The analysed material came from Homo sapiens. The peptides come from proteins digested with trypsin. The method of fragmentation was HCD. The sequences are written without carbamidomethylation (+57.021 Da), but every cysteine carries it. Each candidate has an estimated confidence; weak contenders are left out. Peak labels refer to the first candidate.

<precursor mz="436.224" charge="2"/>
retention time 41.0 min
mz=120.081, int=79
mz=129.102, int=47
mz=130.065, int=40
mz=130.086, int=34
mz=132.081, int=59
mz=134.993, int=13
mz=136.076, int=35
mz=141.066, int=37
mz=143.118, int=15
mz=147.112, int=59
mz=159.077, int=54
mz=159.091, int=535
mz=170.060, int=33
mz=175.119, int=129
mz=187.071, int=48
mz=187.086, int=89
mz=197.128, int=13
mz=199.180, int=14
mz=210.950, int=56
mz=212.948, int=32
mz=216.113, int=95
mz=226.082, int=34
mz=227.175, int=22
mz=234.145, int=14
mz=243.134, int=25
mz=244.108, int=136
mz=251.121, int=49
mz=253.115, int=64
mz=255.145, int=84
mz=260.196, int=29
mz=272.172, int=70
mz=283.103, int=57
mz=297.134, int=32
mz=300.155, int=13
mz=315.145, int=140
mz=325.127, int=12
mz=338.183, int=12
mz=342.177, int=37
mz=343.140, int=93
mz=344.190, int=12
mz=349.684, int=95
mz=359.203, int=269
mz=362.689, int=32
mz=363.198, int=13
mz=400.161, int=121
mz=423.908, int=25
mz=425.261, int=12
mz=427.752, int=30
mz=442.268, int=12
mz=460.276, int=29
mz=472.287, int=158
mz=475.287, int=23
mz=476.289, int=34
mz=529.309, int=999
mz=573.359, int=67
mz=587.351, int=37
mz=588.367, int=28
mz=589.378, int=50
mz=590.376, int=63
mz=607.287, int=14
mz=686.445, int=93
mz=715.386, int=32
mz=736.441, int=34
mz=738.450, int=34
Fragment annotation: 175.119 y1 +R; 272.172 y2 +P; 359.203 y3 +S; 472.287 y4 +I; 529.309 y5 +G; 715.386 y6 +W; 343.140 b3 +[+42.0106]-GGW; 400.161 b4 +G; 255.145 y2-NH3; 342.177 y3-NH3; 349.684 y6-NH3 2+; 325.127 b3-H2O; 315.145 a3; 216.113 internal GW-CO; 244.108 internal GW; 159.091 W immonium
Peptide: [+42.0106]-GGWGISPR (near certain)
Mods: acetylation on the N-terminus
Elemental formula: C39H58N12O11
Share of listed intensity explained: 63%
Backbone bonds with an ion: 6 of 7
Neutral mass: 870.433 Da
Residues the ladder does not order: G1-G2